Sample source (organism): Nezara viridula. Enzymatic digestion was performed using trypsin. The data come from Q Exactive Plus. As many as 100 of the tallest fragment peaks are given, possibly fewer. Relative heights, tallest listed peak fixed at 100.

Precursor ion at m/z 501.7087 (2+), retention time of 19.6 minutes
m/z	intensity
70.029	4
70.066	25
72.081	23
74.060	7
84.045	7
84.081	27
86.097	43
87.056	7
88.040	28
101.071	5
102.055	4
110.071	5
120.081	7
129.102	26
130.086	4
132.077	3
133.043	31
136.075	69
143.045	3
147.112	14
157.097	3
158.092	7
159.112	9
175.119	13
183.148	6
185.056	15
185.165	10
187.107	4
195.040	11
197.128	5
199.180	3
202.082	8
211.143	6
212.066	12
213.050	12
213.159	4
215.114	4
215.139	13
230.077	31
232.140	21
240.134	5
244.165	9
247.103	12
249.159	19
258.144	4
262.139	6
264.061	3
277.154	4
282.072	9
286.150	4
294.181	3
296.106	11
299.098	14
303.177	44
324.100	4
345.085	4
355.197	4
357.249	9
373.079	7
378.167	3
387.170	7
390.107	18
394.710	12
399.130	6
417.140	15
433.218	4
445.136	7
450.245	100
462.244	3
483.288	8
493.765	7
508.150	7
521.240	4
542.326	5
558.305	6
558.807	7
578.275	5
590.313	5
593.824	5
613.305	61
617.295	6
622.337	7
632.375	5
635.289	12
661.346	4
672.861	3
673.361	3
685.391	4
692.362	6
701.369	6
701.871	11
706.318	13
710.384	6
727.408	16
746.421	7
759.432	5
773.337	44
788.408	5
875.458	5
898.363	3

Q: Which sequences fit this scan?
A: DNC[Carbamidomethyl]YFAGR
Match confidence: 99%

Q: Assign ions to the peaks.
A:
ion	m/z
y4	450.245
Y immonium	136.075
y5	613.305
y6	773.337
y3	303.177
b2	230.077
C(cam) immonium	133.043
a1	88.040
y2	232.140
b3	390.107
y1	175.119
b2-NH3	213.050
b2-H2O	212.066
C[Carbamidomethyl]Y-CO internal	296.106
a2	202.082
F immonium	120.081
N immonium	87.056
b3-NH3	373.079
y6^2+	387.170
y1-NH3	158.092
y2-NH3	215.114
C[Carbamidomethyl]Y internal	324.100
y4-NH3	433.218
y3-NH3	286.150